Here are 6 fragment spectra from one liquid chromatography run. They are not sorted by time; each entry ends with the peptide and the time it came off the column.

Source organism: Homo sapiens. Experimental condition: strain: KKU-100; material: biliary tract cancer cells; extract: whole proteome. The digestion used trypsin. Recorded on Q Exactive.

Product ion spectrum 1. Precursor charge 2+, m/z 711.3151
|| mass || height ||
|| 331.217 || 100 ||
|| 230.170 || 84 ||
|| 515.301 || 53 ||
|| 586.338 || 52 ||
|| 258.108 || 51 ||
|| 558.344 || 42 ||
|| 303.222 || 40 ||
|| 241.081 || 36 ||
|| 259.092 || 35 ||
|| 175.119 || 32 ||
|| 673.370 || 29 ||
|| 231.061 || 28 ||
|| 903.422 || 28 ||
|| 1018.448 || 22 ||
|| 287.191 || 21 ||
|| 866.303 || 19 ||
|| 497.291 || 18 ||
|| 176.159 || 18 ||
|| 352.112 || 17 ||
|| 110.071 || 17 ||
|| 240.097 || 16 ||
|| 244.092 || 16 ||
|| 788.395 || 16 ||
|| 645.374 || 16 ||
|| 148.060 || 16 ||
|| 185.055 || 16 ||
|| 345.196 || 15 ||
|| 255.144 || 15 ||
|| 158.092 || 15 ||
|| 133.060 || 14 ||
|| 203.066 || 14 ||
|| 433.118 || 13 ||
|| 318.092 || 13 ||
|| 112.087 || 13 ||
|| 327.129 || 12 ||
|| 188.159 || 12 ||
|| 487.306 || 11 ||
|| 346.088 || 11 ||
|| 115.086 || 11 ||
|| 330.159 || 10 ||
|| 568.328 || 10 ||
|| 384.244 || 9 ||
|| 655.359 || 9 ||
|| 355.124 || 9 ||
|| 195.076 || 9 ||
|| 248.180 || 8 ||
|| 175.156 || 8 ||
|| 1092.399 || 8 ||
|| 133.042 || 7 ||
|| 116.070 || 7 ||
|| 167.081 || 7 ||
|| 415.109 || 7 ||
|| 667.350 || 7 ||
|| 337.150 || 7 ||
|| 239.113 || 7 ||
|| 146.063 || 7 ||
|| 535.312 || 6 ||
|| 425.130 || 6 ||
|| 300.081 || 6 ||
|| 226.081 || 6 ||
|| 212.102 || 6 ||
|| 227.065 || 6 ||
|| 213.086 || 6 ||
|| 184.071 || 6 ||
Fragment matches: [(148.060, "y(1)"), (331.217, "b(1)"), (515.301, "b(3)"), (586.338, "b(4)"), (673.370, "b(5)"), (788.395, "b(6)"), (903.422, "b(7)"), (1018.448, "b(8)"), (258.108, "y(2)-18"), (259.092, "y(2)-17"), (497.291, "b(3)-18"), (568.328, "b(4)-18"), (655.359, "b(5)-18"), (303.222, "a(1)"), (487.306, "a(3)"), (558.344, "a(4)"), (645.374, "a(5)"), (185.055, "internal SN[Deamidated]-18"), (203.066, "internal SN[Deamidated]"), (231.061, "internal N[Deamidated]D"), (244.092, "internal DQ"), (300.081, "internal SN[Deamidated]D-18"), (318.092, "internal SN[Deamidated]D"), (346.088, "internal N[Deamidated]DD"), (433.118, "internal SN[Deamidated]DD"), (230.170, "whole tag")]
Best hit: [TMT6plex]-TPSASN[Deamidated]DDQQE
Confidence: 0.99
Eluted at 41.3 min

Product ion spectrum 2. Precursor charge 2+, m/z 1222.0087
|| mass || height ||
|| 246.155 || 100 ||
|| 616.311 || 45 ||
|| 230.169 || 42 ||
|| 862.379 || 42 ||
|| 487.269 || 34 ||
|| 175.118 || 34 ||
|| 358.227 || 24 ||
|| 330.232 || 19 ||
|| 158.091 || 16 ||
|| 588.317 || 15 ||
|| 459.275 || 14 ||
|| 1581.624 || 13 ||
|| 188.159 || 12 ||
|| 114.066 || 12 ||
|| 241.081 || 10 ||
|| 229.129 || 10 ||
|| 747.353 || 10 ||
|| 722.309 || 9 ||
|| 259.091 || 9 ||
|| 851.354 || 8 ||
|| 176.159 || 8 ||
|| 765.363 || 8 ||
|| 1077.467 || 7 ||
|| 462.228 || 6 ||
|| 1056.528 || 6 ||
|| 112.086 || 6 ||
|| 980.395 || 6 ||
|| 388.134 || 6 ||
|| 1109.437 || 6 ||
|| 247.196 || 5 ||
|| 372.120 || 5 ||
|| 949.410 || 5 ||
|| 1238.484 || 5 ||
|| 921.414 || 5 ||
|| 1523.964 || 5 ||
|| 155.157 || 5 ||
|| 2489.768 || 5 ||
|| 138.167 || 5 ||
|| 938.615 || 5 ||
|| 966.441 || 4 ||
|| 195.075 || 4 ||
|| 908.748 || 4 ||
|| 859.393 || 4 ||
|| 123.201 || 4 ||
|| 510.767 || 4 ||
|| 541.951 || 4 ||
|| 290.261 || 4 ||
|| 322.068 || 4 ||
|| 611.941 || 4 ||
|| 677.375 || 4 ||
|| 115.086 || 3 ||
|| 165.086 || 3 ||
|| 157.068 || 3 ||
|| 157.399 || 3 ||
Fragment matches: [(175.118, "y(1)"), (246.155, "y(2)"), (462.228, "y(4)"), (722.309, "y(6)"), (851.354, "y(7)"), (980.395, "y(8)"), (1109.437, "y(9)"), (1238.484, "y(10)"), (1581.624, "y(13)"), (358.227, "b(1)"), (487.269, "b(2)"), (616.311, "b(3)"), (747.353, "b(4)"), (862.379, "b(5)"), (949.410, "b(6)"), (1077.467, "b(7)"), (158.091, "y(1)-17"), (229.129, "y(2)-17"), (330.232, "a(1)"), (459.275, "a(2)"), (588.317, "a(3)"), (921.414, "a(6)"), (241.081, "internal EE-18"), (259.091, "internal EE"), (388.134, "internal EEE"), (112.086, "R-17 immonium"), (230.169, "whole tag")]
Best hit: [TMT6plex]-QEEMN[Deamidated]SQQEEEEMETDAR
Confidence: 0.99
Eluted at 72.2 min

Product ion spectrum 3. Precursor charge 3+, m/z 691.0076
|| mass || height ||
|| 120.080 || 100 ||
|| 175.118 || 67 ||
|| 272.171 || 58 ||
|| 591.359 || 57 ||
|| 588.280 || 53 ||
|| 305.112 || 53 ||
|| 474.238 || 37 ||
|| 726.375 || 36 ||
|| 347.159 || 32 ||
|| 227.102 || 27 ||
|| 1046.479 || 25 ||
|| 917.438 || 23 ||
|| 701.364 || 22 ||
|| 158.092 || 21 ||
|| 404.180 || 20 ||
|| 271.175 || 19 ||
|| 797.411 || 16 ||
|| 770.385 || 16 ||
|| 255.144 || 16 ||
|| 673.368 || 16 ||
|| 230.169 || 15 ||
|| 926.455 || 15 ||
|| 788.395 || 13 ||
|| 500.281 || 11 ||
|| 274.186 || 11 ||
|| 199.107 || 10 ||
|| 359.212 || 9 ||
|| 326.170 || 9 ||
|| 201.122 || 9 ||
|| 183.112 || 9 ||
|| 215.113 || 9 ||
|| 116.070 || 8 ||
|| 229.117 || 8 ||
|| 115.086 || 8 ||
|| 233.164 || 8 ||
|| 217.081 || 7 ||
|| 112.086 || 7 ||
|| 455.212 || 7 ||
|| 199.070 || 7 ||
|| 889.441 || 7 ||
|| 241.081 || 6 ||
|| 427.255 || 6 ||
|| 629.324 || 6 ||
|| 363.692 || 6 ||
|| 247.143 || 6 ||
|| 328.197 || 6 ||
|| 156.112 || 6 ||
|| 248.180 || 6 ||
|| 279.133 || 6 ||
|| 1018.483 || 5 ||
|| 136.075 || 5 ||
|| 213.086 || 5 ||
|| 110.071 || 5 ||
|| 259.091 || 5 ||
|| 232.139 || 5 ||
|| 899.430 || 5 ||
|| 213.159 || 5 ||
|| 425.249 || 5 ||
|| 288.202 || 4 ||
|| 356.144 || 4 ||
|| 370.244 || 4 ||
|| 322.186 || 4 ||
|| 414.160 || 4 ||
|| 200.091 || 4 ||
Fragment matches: [(175.118, "y(1)"), (272.171, "y(2)"), (500.281, "y(4)"), (629.324, "y(5)"), (726.375, "y(6)"), (363.692, "y(6)^2"), (797.411, "y(7)"), (926.455, "y(8)"), (359.212, "b(1)"), (474.238, "b(2)"), (588.280, "b(3)"), (701.364, "b(4)"), (788.395, "b(5)"), (917.438, "b(6)"), (1046.479, "b(7)"), (158.092, "y(1)-17"), (255.144, "y(2)-17"), (770.385, "b(5)-18"), (899.430, "b(6)-18"), (673.368, "a(4)"), (889.441, "a(6)"), (1018.483, "a(7)"), (183.112, "internal IS-18"), (199.070, "internal SE-18"), (199.107, "internal PE-28"), (201.122, "internal IS"), (217.081, "internal SE"), (227.102, "internal PE"), (229.117, "internal EV"), (241.081, "internal EE-18"), (259.091, "internal EE"), (326.170, "internal PEV"), (455.212, "internal PEVE"), (112.086, "R-17 immonium"), (230.169, "whole tag")]
Best hit: [TMT6plex]-EN[Deamidated]NISEEVEAPEVEPR
Confidence: 0.95
Eluted at 84.7 min

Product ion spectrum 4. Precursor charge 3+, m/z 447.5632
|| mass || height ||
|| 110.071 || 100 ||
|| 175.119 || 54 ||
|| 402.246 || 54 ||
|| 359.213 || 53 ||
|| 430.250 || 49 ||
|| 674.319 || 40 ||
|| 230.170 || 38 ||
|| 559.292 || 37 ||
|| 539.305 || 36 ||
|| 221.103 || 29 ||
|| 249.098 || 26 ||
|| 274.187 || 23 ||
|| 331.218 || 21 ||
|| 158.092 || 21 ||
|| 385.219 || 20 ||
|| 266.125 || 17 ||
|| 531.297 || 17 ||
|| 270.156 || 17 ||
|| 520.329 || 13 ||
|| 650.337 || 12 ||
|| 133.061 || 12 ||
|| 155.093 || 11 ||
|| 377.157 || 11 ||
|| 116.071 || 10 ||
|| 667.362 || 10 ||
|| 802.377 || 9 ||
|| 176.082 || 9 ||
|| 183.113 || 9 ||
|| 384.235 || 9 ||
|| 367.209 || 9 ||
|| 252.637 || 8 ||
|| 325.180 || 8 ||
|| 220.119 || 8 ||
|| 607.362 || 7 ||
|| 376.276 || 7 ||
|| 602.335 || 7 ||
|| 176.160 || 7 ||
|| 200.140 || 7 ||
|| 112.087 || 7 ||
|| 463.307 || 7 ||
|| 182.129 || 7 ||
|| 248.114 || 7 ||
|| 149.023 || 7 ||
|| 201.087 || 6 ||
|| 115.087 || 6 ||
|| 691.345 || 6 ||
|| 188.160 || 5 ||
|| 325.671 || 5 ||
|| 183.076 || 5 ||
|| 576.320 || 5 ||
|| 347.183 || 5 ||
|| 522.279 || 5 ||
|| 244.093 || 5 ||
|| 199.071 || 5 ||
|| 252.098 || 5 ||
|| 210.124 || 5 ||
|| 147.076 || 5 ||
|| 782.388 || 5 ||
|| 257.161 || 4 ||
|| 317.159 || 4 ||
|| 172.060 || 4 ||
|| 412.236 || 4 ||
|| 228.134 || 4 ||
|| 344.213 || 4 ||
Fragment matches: [(175.119, "y(1)"), (274.187, "y(2)"), (402.246, "y(3)"), (539.305, "y(4)"), (270.156, "y(4)^2"), (667.362, "y(5)"), (782.388, "y(6)"), (359.213, "b(1)"), (430.250, "b(2)"), (559.292, "b(3)"), (674.319, "b(4)"), (802.377, "b(5)"), (158.092, "y(1)-17"), (257.161, "y(2)-17"), (384.235, "y(3)-18"), (385.219, "y(3)-17"), (522.279, "y(4)-17"), (650.337, "y(5)-17"), (325.671, "y(5)-17^2"), (412.236, "b(2)-18"), (331.218, "a(1)"), (531.297, "a(3)"), (183.076, "internal AE-18"), (200.140, "internal QV-28"), (201.087, "internal AE"), (228.134, "internal QV"), (244.093, "internal N[Deamidated]Q"), (266.125, "internal QH"), (110.071, "H immonium"), (112.087, "R-17 immonium"), (230.170, "whole tag")]
Best hit: [TMT6plex]-EAEN[Deamidated]QHQVR
Confidence: 0.99
Eluted at 31.5 min

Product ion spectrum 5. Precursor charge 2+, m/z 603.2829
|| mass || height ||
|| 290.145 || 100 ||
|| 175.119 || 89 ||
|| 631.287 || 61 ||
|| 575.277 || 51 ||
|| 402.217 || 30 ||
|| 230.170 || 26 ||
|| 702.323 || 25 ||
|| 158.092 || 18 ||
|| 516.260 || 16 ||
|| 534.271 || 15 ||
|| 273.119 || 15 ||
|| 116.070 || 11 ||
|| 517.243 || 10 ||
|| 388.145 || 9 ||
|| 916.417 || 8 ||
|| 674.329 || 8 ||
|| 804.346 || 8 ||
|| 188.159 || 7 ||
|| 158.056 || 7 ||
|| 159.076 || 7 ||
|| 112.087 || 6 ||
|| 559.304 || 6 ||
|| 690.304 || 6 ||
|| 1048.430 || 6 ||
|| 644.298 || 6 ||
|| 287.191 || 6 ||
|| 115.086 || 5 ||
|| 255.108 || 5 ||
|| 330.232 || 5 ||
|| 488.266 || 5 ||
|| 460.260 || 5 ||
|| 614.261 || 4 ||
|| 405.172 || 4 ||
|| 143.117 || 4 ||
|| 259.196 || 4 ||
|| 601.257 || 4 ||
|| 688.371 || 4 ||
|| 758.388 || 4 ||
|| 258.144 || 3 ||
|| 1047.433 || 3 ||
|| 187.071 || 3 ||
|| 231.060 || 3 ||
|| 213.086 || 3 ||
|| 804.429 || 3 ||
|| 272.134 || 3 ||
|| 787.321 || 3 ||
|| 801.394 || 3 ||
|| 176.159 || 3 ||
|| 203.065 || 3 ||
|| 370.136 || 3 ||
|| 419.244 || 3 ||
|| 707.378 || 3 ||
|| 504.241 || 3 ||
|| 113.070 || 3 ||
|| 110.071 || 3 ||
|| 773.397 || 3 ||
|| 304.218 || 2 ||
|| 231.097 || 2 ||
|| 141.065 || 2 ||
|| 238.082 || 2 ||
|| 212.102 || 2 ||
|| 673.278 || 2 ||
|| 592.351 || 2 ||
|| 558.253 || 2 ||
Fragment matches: [(175.119, "y(1)"), (290.145, "y(2)"), (405.172, "y(3)"), (504.241, "y(4)"), (575.277, "y(5)"), (690.304, "y(6)"), (804.346, "y(7)"), (287.191, "b(1)"), (402.217, "b(2)"), (516.260, "b(3)"), (631.287, "b(4)"), (702.323, "b(5)"), (801.394, "b(6)"), (916.417, "b(7)"), (158.092, "y(1)-17"), (272.134, "y(2)-18"), (273.119, "y(2)-17"), (388.145, "y(3)-17"), (558.253, "y(5)-17"), (673.278, "y(6)-17"), (787.321, "y(7)-17"), (614.261, "b(4)-17"), (259.196, "a(1)"), (488.266, "a(3)"), (674.329, "a(5)"), (773.397, "a(6)"), (159.076, "internal N[Deamidated]A-28"), (187.071, "internal N[Deamidated]A"), (203.065, "internal DD-28"), (231.060, "internal DD"), (112.087, "R-17 immonium"), (230.170, "whole tag")]
Best hit: [TMT6plex]-GDNN[Deamidated]AVDDR
Confidence: 0.99
Eluted at 34.1 min

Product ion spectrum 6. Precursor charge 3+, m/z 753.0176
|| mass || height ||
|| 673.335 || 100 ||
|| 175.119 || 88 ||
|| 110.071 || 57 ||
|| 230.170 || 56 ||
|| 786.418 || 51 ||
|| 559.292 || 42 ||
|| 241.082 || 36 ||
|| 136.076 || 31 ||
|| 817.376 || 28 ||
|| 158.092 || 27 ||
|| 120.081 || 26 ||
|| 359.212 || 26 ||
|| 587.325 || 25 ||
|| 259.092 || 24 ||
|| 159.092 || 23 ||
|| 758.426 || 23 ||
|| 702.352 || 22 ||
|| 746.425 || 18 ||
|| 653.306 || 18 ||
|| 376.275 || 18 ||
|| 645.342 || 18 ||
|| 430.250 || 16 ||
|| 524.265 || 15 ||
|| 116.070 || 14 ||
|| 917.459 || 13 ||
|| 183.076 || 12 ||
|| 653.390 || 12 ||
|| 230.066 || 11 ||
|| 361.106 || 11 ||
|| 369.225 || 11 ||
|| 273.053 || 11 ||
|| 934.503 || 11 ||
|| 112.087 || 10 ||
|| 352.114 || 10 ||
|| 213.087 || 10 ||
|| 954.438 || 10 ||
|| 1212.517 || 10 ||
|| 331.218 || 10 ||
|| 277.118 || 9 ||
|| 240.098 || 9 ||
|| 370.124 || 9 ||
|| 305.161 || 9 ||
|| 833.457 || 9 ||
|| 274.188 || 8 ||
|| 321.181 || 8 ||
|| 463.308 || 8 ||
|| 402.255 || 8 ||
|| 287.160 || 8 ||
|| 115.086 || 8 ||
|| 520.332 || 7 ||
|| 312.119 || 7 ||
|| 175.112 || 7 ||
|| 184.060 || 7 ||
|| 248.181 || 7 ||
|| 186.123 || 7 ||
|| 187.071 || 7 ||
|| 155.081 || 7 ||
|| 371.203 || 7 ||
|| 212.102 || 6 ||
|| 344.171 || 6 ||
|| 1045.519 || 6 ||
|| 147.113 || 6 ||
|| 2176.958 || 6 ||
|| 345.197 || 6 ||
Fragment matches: [(175.119, "y(1)"), (274.188, "y(2)"), (587.325, "y(5)"), (702.352, "y(6)"), (817.376, "y(7)"), (954.438, "y(8)"), (1212.517, "y(10)"), (359.212, "b(1)"), (430.250, "b(2)"), (559.292, "b(3)"), (673.335, "b(4)"), (786.418, "b(5)"), (917.459, "b(6)"), (1045.519, "b(7)"), (158.092, "y(1)-17"), (371.203, "y(3)-17"), (331.218, "a(1)"), (402.255, "a(2)"), (645.342, "a(4)"), (758.426, "a(5)"), (241.082, "internal EE-18"), (259.092, "internal EE"), (110.071, "H immonium"), (112.087, "R-17 immonium"), (230.170, "whole tag")]
Best hit: [TMT6plex]-EAENLMQEEHDN[Deamidated]QANVR
Confidence: 0.98
Eluted at 71.2 min